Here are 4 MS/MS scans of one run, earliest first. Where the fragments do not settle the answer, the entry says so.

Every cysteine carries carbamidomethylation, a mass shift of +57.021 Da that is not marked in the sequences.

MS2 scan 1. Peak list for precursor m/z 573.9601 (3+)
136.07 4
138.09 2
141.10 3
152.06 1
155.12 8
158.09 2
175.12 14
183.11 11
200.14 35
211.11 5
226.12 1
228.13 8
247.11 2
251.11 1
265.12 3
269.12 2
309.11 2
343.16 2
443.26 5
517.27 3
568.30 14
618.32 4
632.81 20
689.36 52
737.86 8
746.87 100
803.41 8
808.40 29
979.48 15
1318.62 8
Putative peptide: NLDQM[+15.9949]KKQISDVER
How sure: 80%
Competing matches: something unlisted, probability 20%
Interpreted peaks: y12^2 = 746.87, y11^2 = 689.36, a2 = 200.14, y1 = 175.12, b2 = 228.13, y13^2 = 803.41, y12-18^2 = 737.86, b2-17 = 211.11, b3 = 343.16, y1-17 = 158.09

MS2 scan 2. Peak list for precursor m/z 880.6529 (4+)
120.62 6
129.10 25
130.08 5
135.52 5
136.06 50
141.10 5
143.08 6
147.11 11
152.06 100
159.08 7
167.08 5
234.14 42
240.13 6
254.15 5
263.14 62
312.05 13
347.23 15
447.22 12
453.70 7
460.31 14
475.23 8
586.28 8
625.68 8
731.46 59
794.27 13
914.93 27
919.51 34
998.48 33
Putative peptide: KEAESCDCLQGFQLTHSLGGGTGS[+79.9663]GMGTLLISK
How sure: 15%
Competing matches: KEAESCDCLQGFQLTHSLGGGT[+79.9663]GSGMGTLLISK, probability 10%; KEAESCDCLQGFQLTHS[+79.9663]LGGGTGSGMGTLLISK, probability 10%; KEAES[+79.9663]CDCLQGFQLTHSLGGGTGSGMGTLLISK, probability 10%; something unlisted, probability 55%
Interpreted peaks (best match): y7 = 731.46, y2 = 234.14, y9 = 919.51, y1-18 = 129.10, y3 = 347.23, y4 = 460.31, y1 = 147.11, b2-18 = 240.13, y1-17 = 130.08

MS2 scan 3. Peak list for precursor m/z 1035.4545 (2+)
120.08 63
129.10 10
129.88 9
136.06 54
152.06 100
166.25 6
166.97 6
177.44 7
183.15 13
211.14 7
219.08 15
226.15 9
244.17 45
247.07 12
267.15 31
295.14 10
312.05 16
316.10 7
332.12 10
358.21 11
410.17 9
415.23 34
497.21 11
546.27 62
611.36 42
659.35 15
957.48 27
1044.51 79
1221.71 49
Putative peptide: FFDSFGNLSS[+79.9663]ASAIMGNPK
How sure: 55%
Competing matches: FFDSFGNLSSAS[+79.9663]AIMGNPK, probability 40%
Interpreted peaks (best match): y11-98 = 1044.51, immonium F = 120.08, y5 = 546.27, y2 = 244.17, y4 = 415.23, a2 = 267.15, y10-98 = 957.48, y6 = 659.35, b4 = 497.21, y3 = 358.21, y1-18 = 129.10, b2 = 295.14, y2-18 = 226.15, b3 = 410.17

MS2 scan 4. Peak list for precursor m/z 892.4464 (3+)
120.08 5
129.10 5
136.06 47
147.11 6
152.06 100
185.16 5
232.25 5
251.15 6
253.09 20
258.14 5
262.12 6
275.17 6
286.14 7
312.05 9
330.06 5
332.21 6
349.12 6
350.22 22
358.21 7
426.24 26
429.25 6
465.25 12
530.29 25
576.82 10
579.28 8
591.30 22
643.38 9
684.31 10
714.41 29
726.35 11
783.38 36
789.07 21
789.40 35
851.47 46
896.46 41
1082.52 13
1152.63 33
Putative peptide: VIHDNFGIVEGLMTTVHAITAT[+79.9663]QK
How sure: 85%
Competing matches: VIHDNFGIVEGLMTTVHAIT[+79.9663]ATQK, probability 15%
From protein: Glyceraldehyde-3-phosphate dehydrogenase (GAPDH, P04406)
Interpreted peaks (best match): y8-98 = 851.47, b8 = 896.46, b7 = 783.38, y11-98 = 1152.63, y7-98 = 714.41, y8-98^2 = 426.24, y5-98 = 530.29, b11^2 = 591.30, b3 = 350.22, int HD = 253.09, b4 = 465.25, b6 = 726.35, y11-98^2 = 576.82, y6-98 = 643.38, b5 = 579.28, int VEG = 286.14, y3-98 = 358.21, y4-98 = 429.25, int IH = 251.15, y2 = 275.17, int NF = 262.12, b3-18 = 332.21, y1 = 147.11, a2 = 185.16, immonium F = 120.08, y2-17 = 258.14, y1-18 = 129.10

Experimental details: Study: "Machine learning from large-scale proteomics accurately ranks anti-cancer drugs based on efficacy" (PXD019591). The material is from Homo sapiens. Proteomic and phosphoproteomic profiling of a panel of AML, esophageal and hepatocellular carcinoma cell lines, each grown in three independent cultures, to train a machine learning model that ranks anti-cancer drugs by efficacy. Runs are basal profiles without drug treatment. Sample conditions: material: cancer cell line. Proteolysis was carried out with trypsin. The instrument was Q Exactive Plus.